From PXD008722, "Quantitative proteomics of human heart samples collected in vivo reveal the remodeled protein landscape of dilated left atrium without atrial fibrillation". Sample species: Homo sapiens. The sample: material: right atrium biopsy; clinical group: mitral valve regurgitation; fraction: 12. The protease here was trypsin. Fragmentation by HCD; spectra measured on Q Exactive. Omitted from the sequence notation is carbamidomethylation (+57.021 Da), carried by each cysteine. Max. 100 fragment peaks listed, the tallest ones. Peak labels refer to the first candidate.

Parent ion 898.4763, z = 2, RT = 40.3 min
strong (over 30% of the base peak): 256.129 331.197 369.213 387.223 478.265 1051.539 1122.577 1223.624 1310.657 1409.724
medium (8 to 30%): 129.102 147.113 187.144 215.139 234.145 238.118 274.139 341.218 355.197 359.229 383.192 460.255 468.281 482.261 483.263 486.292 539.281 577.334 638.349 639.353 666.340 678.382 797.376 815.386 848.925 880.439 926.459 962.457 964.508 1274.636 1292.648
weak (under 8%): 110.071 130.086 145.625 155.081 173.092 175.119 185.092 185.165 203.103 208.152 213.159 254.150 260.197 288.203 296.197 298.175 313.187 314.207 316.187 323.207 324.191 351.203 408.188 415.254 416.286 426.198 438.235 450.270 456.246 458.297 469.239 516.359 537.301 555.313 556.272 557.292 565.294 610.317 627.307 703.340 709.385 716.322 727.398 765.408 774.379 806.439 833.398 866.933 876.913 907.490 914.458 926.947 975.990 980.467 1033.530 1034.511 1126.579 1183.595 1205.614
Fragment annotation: y1 147.113, y2 234.145, y3 331.197, y4 478.265, y5 577.334, y6 678.382, y7 806.439, y8 907.490, y9 964.508, y10 1051.539, y11 1122.577, y12 1223.624, y13 1310.657, y14 1409.724, b2 173.092, b3 274.139, b4 387.223, b5 486.292, y1-H2O 129.102, y1-NH3 130.086, y3-H2O 313.187, y4-H2O 460.255, y10-H2O 1033.530, y10-NH3 1034.511, y12-H2O 1205.614, y13-H2O 1292.648, b2-H2O 155.081, b3-H2O 256.129, b4-H2O 369.213, b5-H2O 468.281, b6-H2O 555.313, b8-H2O 727.398, a4 359.229, a5 458.297, int. PS 185.092, int. LV-CO 185.165, int. TL-CO 187.144, int. TT 203.103, int. LV 213.159, int. TL 215.139, int. TLV-H2O 296.197, int. TTL-H2O 298.175, int. TLV 314.207, int. TTL 316.187, int. TTLV 415.254
Hits:
  ATTLVSTASGTQTVFPSK | 99%
Elemental formula: C78H130N20O28 | Monoisotopic mass: 1794.9363 Da | Mass error: +0.9 ppm | Bond coverage: 16 of 17 | Source protein: E3 ubiquitin-protein ligase SH3RF2 (SH3RF2, Q8TEC5) | Location: 712-729 | Taxon: Homo sapiens | Stretches of unproven order: A1-T2